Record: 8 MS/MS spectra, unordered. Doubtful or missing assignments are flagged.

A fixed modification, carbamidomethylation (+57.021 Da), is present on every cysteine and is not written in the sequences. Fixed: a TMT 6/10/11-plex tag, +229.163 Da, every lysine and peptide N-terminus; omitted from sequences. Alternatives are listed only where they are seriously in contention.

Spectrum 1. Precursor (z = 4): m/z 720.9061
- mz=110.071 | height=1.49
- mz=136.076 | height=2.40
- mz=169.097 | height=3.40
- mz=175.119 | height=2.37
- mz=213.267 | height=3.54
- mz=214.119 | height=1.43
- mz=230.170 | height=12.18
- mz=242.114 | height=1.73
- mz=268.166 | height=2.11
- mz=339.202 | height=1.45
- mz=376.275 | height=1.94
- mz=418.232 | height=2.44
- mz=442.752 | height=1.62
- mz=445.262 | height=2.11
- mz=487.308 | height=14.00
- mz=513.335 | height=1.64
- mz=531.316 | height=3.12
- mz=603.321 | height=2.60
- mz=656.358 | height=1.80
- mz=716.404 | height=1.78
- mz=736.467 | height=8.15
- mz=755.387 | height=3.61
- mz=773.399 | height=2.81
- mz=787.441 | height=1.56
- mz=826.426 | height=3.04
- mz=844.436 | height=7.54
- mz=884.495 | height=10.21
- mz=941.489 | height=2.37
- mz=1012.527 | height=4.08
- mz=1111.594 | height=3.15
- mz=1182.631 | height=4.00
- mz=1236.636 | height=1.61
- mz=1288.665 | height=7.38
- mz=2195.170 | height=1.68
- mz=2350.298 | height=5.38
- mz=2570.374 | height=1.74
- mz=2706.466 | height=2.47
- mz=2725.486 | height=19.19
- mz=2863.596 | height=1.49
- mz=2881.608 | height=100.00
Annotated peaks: 175.119 = y1 +R | 736.467 = y4 +FGK | 1236.636 = y8 | 2350.298 = y17 | 418.232 = b2 +GM | 531.316 = b3 +I | 716.404 = prec-H2O⁴⁺ | 230.170 = tag ion
Putative IDs:
#1 GMIPLKGSTLTSPCQDFGKR (probable, 90%)
Intensity explained: 14%
Cleavages seen: 5 of 19
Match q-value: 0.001
Source protein: Pleckstrin (PLEK, P08567)
Measured neutral mass: 2879.595 Da
Order not shown by the fragments: G1-M2, P4-S12, P13-D16, F17-K19

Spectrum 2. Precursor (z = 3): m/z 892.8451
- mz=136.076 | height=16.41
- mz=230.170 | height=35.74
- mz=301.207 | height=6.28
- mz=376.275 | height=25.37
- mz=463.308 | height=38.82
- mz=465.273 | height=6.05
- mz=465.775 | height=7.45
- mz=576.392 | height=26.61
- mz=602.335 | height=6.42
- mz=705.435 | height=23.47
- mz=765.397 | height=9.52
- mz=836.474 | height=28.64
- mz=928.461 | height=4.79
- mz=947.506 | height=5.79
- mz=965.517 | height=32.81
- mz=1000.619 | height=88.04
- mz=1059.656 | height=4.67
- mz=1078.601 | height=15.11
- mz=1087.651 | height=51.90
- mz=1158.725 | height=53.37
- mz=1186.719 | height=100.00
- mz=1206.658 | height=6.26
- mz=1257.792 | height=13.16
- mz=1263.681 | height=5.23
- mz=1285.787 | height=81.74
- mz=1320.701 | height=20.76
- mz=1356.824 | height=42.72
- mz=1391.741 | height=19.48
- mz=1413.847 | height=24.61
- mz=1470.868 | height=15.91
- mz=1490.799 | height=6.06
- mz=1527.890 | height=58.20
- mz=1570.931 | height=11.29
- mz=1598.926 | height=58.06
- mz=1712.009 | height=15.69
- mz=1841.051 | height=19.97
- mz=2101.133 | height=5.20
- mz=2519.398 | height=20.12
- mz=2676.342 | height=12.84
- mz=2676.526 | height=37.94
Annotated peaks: 376.275 = y1 +K | 463.308 = y2 +S | 576.392 = y3 +L | 705.435 = y4 +E | 836.474 = y5 +M | 965.517 = y6 +E | 1078.601 = y7 +I | 1206.658 = y9 +GA | 1263.681 = y10 +G | 1320.701 = y11 +G | 1391.741 = y12 +A | 1490.799 = y13 +V | 301.207 = b1 +A | 1000.619 = b5 | 1087.651 = b6 +S | 1186.719 = b7 +V | 1285.787 = b8 +V | 1356.824 = b9 +A | 1413.847 = b10 +G | 1470.868 = b11 +G | 1527.890 = b12 +G | 1598.926 = b13 +A | 1712.009 = b14 +I | 1841.051 = b15 +E | 2101.133 = b17 +ME | 947.506 = y6-H2O | 1059.656 = a6 | 1158.725 = a7 | 1257.792 = a8 | 1570.931 = a13 | 2676.526 = prec | 230.170 = tag ion
Putative IDs:
#1 AIKNDSVVAGGGAIEMELSK (secure, 99%)
Intensity explained: 92%
Cleavages seen: 16 of 19
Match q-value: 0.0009
Source protein: T-complex protein 1 subunit eta (CCT7, Q99832)
Measured neutral mass: 2675.513 Da
Order not shown by the fragments: I2-D5

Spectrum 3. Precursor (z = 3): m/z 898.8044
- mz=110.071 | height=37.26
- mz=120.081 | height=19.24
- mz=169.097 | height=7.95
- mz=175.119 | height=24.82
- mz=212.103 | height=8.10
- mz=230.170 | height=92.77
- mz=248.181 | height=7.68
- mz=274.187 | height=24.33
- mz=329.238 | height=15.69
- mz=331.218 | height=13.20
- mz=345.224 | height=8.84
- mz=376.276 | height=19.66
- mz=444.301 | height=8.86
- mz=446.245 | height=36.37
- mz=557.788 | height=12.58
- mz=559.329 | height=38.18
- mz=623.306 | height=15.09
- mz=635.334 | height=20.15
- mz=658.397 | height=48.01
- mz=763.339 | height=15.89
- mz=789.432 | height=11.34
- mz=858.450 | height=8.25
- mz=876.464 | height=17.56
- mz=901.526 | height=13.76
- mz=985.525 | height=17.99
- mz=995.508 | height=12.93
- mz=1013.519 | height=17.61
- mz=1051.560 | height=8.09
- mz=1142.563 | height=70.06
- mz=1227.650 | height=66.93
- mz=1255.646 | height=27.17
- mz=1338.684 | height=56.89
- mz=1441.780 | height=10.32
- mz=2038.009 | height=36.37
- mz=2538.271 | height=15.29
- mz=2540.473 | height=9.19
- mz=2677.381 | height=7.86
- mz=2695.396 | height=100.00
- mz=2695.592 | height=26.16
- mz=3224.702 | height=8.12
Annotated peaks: 175.119 = y1 +R | 274.187 = y2 +V | 763.339 = y6 | 331.218 = b1 +T | 446.245 = b2 +D | 559.329 = b3 +L | 658.397 = b4 +V | 1441.780 = b11-H2O | 120.081 = immonium F | 230.170 = tag ion
Putative IDs:
#1 TDLVPAFQNLMKDCEAEVR (probable, 90%)
Intensity explained: 32%
Cleavages seen: 7 of 18
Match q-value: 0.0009
Source protein: Serine/threonine-protein phosphatase 2A 65 kDa regulatory subunit A alpha isoform (PPP2R1A, P30153)
Measured neutral mass: 2693.391 Da
Order not shown by the fragments: P5-D13, C14-E17

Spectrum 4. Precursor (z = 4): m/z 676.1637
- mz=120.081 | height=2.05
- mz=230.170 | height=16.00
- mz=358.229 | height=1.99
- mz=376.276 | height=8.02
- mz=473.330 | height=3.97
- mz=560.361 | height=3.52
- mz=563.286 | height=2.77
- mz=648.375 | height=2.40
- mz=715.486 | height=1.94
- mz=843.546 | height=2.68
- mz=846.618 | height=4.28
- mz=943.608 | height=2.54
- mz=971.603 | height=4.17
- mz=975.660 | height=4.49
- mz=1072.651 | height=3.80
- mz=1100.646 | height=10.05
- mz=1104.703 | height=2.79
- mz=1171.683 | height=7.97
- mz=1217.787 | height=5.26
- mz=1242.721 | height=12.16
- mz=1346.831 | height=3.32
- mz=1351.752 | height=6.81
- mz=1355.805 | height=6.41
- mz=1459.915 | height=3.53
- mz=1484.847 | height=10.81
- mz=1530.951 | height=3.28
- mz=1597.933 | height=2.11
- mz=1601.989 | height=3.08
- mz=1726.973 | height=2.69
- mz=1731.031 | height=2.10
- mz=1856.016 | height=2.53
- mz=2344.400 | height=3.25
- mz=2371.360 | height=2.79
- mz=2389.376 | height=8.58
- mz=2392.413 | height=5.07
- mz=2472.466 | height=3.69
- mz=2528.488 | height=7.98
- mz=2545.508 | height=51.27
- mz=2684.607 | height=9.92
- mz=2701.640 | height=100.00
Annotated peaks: 376.276 = y1 +K | 846.618 = y3 +LK | 975.660 = y4 +E | 1104.703 = y5 +E | 1217.787 = y6 +L | 1346.831 = y7 +E | 1459.915 = y8 +L | 1530.951 = y9 +A | 1601.989 = y10 +A | 1731.031 = y11 +E | 2344.400 = y14 +KQQ | 358.229 = b1 +Q | 715.486 = b2 +K | 843.546 = b3 +Q | 971.603 = b4 +Q | 1100.646 = b5 +E | 1171.683 = b6 +A | 1242.721 = b7 +A | 1355.805 = b8 +L | 1484.847 = b9 +E | 1597.933 = b10 +L | 1726.973 = b11 +E | 1856.016 = b12 +E | 943.608 = a4 | 1072.651 = a5 | 2701.640 = prec | 230.170 = tag ion
Putative IDs:
#1 QKQQEAALELEELKK (secure, 99%)
Intensity explained: 68%
Cleavages seen: 13 of 14
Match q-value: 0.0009
Source protein: Caldesmon (CALD1, Q05682)
Measured neutral mass: 2700.626 Da
Order not shown by the fragments: L13-K14

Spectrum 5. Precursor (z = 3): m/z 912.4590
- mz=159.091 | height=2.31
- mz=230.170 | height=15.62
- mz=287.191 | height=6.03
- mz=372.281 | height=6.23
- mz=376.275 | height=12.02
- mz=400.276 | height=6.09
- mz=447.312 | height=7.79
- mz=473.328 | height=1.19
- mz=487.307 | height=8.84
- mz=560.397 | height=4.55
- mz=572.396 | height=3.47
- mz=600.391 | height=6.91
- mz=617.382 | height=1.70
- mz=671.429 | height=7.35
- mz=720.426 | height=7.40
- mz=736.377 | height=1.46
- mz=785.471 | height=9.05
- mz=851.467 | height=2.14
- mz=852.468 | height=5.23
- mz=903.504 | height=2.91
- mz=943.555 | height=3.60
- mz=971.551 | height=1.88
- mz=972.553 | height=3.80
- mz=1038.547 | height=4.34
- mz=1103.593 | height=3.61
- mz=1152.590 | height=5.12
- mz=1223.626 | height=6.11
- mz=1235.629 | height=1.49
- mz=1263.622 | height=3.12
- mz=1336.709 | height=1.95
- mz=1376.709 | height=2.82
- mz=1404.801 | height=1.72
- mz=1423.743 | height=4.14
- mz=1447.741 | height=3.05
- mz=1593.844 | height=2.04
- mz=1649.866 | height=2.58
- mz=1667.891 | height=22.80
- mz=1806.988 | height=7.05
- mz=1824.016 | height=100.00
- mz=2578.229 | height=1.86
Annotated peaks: 1404.801 = y10 | 230.170 = tag ion
Putative IDs:
#1 EMFDDVSYDKGACILNMLR (uncertain, 60%)
#2 other (uncertain, 40%)
Measured neutral mass: 2734.355 Da

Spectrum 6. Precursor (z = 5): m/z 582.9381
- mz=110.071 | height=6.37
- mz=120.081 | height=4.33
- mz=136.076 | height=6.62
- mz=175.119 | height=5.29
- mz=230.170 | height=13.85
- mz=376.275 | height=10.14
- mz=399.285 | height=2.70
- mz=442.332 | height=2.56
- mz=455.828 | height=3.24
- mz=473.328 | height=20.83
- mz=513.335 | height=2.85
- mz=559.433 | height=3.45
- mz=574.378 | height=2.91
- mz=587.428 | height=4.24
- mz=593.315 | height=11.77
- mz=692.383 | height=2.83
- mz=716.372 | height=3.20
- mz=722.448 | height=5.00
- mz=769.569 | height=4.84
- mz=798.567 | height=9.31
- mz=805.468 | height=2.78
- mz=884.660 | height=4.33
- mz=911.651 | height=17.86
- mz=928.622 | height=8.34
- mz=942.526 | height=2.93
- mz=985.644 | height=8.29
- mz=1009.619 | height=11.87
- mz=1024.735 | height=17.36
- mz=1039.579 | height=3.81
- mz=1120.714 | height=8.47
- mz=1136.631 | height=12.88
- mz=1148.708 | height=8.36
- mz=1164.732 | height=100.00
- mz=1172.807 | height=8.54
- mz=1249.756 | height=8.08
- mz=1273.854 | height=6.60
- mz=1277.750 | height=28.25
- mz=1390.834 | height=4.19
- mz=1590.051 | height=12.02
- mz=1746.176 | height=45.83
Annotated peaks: 175.119 = y1 +R | 593.315 = y5 | 692.383 = y6 +V | 805.468 = y7 +L | 942.526 = y8 +H | 1039.579 = y9 +P | 1136.631 = y10 +P | 928.622 = b4 | 985.644 = b5 +G | 1148.708 = b6 +Y | 1277.750 = b7 +E | 1390.834 = b8 +L | 1120.714 = a6 | 1249.756 = a7 | 110.071 = immonium H | 136.076 = immonium Y | 230.170 = tag ion
Putative IDs:
#1 IKLDGYELPSSLPPHLVPPSHR (secure, 99%)
Intensity explained: 32%
Cleavages seen: 12 of 21
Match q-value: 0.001
Source protein: EH domain-containing protein 4 (EHD4, Q9H223)
Measured neutral mass: 2909.654 Da
Order not shown by the fragments: I1-D4, P9-L12, P18-H21

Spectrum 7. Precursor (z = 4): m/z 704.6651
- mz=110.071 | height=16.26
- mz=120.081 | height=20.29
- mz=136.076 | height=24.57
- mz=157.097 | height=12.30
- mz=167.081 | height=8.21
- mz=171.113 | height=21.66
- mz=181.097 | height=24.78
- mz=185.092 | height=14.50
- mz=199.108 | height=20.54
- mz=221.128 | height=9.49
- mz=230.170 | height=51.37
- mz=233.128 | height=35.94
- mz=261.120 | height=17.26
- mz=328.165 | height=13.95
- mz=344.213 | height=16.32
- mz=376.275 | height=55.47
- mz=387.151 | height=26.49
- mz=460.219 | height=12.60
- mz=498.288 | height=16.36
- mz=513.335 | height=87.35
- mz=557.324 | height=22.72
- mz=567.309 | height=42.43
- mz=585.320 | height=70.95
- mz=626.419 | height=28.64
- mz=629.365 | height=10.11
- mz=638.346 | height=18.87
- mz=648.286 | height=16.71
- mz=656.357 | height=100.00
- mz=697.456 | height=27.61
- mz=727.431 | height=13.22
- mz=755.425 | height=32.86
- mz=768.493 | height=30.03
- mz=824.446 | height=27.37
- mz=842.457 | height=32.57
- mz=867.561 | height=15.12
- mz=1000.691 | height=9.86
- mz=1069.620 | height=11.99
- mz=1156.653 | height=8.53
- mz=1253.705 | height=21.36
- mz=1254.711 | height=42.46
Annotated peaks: 376.275 = y1 +K | 1000.691 = y5 | 648.286 = b4 | 842.457 = b12-NH3²⁺ | 230.170 = tag ion
Putative IDs:
#1 GDMDISVPKLEGDLKGPK (uncertain, 60%)
#2 other (uncertain, 40%)
Measured neutral mass: 2814.631 Da

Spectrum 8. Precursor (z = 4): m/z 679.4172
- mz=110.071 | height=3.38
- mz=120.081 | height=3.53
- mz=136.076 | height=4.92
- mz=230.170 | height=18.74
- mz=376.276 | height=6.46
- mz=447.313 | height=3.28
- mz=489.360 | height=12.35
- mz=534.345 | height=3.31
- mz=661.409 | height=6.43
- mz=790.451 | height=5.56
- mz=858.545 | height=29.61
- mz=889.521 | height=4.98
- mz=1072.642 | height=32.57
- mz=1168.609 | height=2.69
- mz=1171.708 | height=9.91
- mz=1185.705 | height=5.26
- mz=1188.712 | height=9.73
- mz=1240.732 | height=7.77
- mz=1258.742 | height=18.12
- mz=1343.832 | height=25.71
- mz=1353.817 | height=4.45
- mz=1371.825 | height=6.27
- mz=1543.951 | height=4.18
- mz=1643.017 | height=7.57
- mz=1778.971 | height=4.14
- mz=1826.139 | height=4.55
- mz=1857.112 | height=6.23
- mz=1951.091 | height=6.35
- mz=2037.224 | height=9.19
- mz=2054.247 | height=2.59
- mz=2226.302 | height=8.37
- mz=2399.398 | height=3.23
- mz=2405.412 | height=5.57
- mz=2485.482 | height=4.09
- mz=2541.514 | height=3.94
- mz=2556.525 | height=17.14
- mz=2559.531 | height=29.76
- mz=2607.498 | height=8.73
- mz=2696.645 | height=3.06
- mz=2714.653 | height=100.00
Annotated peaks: 376.276 = y1 +K | 489.360 = y2 +L | 661.409 = y4 +GD | 790.451 = y5 +E | 889.521 = y6 +V | 1343.832 = y8 +PK | 1543.951 = y10 +SL | 1643.017 = y11 +V | 1857.112 = y13 +VD | 858.545 = b4 | 1072.642 = b6 +VD | 1171.708 = b7 +V | 1258.742 = b8 +S | 1371.825 = b9 +L | 1826.139 = b11 +PK | 2054.247 = b13 +VE | 2226.302 = b15 +GD | 1240.732 = b8-H2O | 1353.817 = b9-H2O | 2037.224 = b13-NH3 | 2714.653 = prec | 230.170 = tag ion
Putative IDs:
#1 VKGDVDVSLPKVEGDLK (secure, 99%)
Intensity explained: 73%
Cleavages seen: 10 of 16
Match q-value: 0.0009
Source protein: Neuroblast differentiation-associated protein AHNAK (AHNAK, Q09666)
Measured neutral mass: 2713.640 Da
Order not shown by the fragments: V1-D4, V5-D6, P10-K11, G14-D15

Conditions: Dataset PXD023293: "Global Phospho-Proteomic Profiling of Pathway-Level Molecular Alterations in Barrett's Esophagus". In terms of species, the sample is from Homo sapiens. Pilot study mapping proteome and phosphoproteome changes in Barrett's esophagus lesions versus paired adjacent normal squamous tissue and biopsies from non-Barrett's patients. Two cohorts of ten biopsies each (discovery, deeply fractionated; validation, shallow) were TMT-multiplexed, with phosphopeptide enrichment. The protease here was trypsin. Data acquired on Q Exactive HF-X. Note that fragments of known charge are reported as if singly charged.